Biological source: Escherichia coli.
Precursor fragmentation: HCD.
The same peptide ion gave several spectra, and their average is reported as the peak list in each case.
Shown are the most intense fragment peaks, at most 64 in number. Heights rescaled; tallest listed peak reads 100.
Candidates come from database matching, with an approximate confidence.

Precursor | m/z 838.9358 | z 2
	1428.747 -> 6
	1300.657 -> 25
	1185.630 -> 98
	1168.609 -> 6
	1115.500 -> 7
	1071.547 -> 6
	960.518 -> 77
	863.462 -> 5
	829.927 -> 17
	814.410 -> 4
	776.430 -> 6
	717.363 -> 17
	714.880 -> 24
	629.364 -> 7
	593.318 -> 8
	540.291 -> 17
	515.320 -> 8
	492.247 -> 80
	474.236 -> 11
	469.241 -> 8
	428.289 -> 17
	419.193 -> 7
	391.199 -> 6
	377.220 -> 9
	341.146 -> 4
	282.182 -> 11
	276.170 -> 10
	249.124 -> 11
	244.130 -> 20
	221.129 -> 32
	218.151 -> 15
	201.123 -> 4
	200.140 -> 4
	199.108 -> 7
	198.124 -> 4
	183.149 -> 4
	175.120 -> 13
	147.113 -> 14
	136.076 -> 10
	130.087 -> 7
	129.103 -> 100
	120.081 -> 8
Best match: TFKDPQPSFNSPIAK (confidence 99%)
PTMs: none | Molecular formula: C77H117N19O23 | Monoisotopic mass: 1675.8570 Da | Bonds covered: 11 of 14 | From protein: Putative glutamine amidotransferase YafJ (yafJ, Q47147) | Residues: 48-62 | Protein's organism: Escherichia coli
Fragment annotation:
	1428.747 -> 6 = y13
	1300.657 -> 25 = y12
	1185.630 -> 98 = y11
	1168.609 -> 6 = y11-17
	1115.500 -> 7 = ?
	1071.547 -> 6 = y10-17
	960.518 -> 77 = y9
	863.462 -> 5 = y8
	829.927 -> 17 = precursor-18^2+
	814.410 -> 4 = b7
	776.430 -> 6 = y7
	717.363 -> 17 = b6
	714.880 -> 24 = y13^2+
	629.364 -> 7 = y6
	593.318 -> 8 = y11^2+
	540.291 -> 17 = ?
	515.320 -> 8 = y5
	492.247 -> 80 = b4
	474.236 -> 11 = b4-18
	469.241 -> 8 = internal-KDPQ
	428.289 -> 17 = y4
	419.193 -> 7 = ?
	391.199 -> 6 = internal-FKD
	377.220 -> 9 = b3
	341.146 -> 4 = internal-DPQ
	282.182 -> 11 = internal-PIA
	276.170 -> 10 = internal-FK
	249.124 -> 11 = b2
	244.130 -> 20 = internal-KD
	221.129 -> 32 = a2
	218.151 -> 15 = y2
	201.123 -> 4 = y2-17
	200.140 -> 4 = y2-18
	199.108 -> 7 = ?
	198.124 -> 4 = ?
	183.149 -> 4 = ?
	175.120 -> 13 = ?
	147.113 -> 14 = y1
	136.076 -> 10 = ?
	130.087 -> 7 = y1-17
	129.103 -> 100 = y1-18
	120.081 -> 8 = F immonium